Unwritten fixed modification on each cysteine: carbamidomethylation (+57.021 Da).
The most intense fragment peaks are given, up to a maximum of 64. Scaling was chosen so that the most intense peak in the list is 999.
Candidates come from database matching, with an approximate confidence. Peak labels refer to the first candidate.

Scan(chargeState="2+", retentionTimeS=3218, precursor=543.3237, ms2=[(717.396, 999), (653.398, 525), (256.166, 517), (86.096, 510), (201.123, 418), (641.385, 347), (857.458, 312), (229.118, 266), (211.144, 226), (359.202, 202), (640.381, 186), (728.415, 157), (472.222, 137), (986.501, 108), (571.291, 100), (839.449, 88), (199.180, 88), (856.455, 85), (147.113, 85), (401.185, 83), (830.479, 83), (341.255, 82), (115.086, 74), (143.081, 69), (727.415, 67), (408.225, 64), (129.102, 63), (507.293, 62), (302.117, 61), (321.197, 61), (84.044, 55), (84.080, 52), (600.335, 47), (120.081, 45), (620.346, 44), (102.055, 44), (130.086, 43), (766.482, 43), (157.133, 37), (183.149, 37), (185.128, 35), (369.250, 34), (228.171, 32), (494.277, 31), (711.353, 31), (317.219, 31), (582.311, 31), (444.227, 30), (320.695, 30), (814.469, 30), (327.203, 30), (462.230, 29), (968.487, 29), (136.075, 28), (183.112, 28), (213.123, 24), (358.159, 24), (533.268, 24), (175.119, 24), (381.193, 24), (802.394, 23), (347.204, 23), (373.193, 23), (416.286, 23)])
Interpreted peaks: 84.080 is immonium K-NH3 | 86.096 is immonium L/I | 115.086 is a2 | 129.102 is y1-H2O | 130.086 is y1-NH3 | 143.081 is b2 | 147.113 is y1 | 228.171 is a3 | 256.166 is b3 | 302.117 is internal PGM(ox) | 317.219 is y3 | 327.203 is y7-CH4SO++ | 341.255 is a4 | 359.202 is y7++ | 369.250 is b4 | 401.185 is internal PGM(ox)V | 416.286 is y4 | 472.222 is internal PGM(ox)VA | 571.291 is internal PGM(ox)VAV | 620.346 is y6 | 653.398 is y7-CH4SO | 717.396 is y7 | 766.482 is y8-CH4SO | 830.479 is y8
Proposed sequence: AALIPGM(ox)VAVK (confidence 99%)
PTMs: oxidation on M7 | Formula: C49H88N12O13S | Calculated mass: 1084.6315 Da | Precursor error: +1.3 ppm | Bonds covered: 7 of 10 | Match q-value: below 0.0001 | Precursor neutral mass: 1084.633 Da | Order taken from the database: G6-M7, A9-V10
Likely also present: VEESPPWIK, charge 2, m/z 542.79; its peaks: 229.118 is b2 | 358.159 is b3 | 640.381 is y5 | 727.415 is y6 | 856.455 is y7

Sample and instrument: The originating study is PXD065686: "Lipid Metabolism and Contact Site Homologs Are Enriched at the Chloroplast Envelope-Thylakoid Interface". This sample is of Lathyrus oleraceus origin. Conditions of this sample: material: chloroplast membrane fraction; extract: sucrose gradient membrane fraction, in-gel tryptic digest. Proteins were cut into peptides with trypsin. MS/MS acquired on Orbitrap Eclipse.